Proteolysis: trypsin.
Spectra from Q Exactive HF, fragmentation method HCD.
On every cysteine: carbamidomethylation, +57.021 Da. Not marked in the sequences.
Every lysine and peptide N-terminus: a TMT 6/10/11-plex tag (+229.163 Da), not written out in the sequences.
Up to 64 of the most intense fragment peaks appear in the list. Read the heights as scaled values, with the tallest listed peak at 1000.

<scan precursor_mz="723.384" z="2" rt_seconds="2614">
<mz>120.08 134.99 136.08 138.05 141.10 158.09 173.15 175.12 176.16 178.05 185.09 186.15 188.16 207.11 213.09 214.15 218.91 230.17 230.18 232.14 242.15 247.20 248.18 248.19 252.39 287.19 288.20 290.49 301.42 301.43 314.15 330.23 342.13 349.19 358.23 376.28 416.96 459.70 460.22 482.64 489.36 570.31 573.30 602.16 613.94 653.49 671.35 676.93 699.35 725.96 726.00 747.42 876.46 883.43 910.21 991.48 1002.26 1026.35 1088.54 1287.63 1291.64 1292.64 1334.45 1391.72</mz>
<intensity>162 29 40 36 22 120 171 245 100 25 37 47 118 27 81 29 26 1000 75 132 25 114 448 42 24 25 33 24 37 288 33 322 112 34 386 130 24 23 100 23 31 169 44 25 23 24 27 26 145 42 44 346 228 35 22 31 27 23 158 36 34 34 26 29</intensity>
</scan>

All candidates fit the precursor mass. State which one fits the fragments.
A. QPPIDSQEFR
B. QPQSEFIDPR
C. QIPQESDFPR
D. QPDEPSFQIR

The answer is D.

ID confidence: near certain
Fragment annotation: 120.08 Imm-F, 158.09 y_1-NH3, 175.12 y_1, 230.17 intact tag, 288.20 y_2, 330.23 a_1, 342.13 internal PDE, 358.23 b_1, 460.22 internal PSFQ, 570.31 b_3, 573.30 internal PSFQI, 671.35 a_4, 699.35 b_4, 747.42 y_6, 876.46 y_7, 883.43 b_6, 991.48 y_8, 1088.54 y_9